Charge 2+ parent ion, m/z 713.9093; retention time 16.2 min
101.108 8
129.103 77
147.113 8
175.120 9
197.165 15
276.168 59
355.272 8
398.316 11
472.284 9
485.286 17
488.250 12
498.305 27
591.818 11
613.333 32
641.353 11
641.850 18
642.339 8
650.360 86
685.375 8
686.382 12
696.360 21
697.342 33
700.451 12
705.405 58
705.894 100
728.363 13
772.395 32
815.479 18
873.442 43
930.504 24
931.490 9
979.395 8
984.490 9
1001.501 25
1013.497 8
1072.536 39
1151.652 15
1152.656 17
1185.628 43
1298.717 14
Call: KILAQTGINPDTR [0.99]
Modifications: none | Chemical formula: C61H107N19O20 | Precursor mass error: +7.1 ppm | Bond coverage: 9 of 12 | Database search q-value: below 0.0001 | Precursor neutral mass: 1425.804 Da
Labelled peaks:
ion	m/z
a1	101.108
y1	175.120
y2	276.168
b3	355.272
y4	488.250
y12-NH3^2	641.353
parent-NH3^2	705.405
y7	772.395
y8	873.442
y9-NH3	984.490
y9	1001.501
y10	1072.536
b11	1151.652
b11 13C	1152.656
y11	1185.628
y12	1298.717

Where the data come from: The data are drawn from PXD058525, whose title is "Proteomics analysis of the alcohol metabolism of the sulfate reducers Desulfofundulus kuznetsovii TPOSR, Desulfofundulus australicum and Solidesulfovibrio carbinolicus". Sample details: material: cells; genotype: wild type; treatment: electron donor: methanol; dose: 20 mM; medium: sulfate basal medium with cobalt and vitamin B12; time: mid-exponential phase. Enzyme: trypsin. Precursors were fragmented using HCD; instrument: Orbitrap Exploris 480.